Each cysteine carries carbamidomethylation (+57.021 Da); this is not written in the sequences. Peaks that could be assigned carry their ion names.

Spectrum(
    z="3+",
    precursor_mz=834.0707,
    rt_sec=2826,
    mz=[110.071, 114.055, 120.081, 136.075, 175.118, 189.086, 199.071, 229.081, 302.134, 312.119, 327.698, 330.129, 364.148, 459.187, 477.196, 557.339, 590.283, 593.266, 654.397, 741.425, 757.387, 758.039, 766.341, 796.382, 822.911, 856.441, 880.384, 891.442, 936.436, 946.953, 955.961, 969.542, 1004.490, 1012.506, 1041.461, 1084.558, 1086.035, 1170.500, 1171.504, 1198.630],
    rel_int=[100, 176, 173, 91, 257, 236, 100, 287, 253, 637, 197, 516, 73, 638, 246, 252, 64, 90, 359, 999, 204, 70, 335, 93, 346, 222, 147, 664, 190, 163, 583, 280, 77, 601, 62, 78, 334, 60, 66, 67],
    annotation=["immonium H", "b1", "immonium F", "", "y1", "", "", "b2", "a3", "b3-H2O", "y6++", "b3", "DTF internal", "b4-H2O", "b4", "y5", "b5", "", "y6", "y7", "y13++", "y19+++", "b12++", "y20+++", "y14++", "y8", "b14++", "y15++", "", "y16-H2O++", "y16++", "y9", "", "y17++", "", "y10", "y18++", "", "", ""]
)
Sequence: [Acetyl]-ADTFLEHMCRLDIDSPPITAR [firm]
PTMs: acetylation on the N-terminus; Molecular formula: C107H170N30O35S2; Monoisotopic mass: 2499.1886 Da; Matched intensity: 90%; Protein: Pyruvate kinase PKM (PKM, P14618); Position in protein: 23-43; Organism: Homo sapiens; Precursor neutral mass: 2499.190 Da; Stretches of unproven order: C9-L11, P17-A20

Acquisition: The biological material was derived from Homo sapiens. Which fragmentation method? HCD.